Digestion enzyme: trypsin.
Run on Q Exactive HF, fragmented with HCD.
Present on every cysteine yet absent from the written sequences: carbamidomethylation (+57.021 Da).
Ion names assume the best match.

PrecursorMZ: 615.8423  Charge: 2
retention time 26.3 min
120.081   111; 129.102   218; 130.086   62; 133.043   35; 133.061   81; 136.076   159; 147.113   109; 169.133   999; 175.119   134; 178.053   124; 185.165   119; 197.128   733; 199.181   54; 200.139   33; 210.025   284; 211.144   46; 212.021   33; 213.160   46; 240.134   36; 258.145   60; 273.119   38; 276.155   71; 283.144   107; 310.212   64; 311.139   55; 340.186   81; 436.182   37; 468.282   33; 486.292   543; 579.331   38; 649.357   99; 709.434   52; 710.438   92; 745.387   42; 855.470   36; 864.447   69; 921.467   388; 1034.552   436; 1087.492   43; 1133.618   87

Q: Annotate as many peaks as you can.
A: 147.113 is y1 +K, 276.155 is y2 +E, 486.292 is y4 +PL, 649.357 is y5 +Y, 864.447 is y7 +SQ, 921.467 is y8 +G, 1034.552 is y9 +I, 1133.618 is y10 +V, 197.128 is b2 +PV, 310.212 is b3 +I, 745.387 is b7, 129.102 is y1-H2O, 130.086 is y1-NH3, 258.145 is y2-H2O, 468.282 is y4-H2O, 169.133 is a2, 185.165 is int VI-CO, 211.144 is int PL, 213.160 is int VI, 273.119 is int GSQ, 340.186 is int PLE, 436.182 is int GSQY, 136.076 is imm Y

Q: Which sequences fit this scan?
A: PVIGSQYPLEK
Reliability: 99%

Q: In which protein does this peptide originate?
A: Quinone oxidoreductase (CRYZ, Q08257), residues 297 to 307.

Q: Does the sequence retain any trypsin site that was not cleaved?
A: Count: 0.

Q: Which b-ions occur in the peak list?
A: b2, b3 and b7.